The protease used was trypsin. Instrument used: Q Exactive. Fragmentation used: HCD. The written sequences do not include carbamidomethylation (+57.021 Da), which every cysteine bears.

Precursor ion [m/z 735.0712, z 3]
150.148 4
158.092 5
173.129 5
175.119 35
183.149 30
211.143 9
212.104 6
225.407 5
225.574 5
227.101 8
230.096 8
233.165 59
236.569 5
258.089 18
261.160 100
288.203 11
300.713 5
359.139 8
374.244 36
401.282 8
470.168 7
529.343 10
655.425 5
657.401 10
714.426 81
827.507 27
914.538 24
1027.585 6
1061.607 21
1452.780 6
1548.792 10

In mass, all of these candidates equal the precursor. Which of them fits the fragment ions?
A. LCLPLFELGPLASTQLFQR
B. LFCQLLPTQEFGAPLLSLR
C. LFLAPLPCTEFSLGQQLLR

Which one? C, LFLAPLPCTEFSLGQQLLR.

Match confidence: 0.99
Assigned peaks: {"y1": 175.119, "y2": 288.203, "y3": 401.282, "y4": 529.343, "y5": 657.401, "y6": 714.426, "y7": 827.507, "y8": 914.538, "y9": 1061.607, "y13": 1548.792, "b2": 261.160, "b3": 374.244, "b6": 655.425, "y1-NH3": 158.092, "a2": 233.165, "PL-CO internal": 183.149, "PL internal": 211.143, "PC-CO internal": 230.096, "PC internal": 258.089, "PCT internal": 359.139}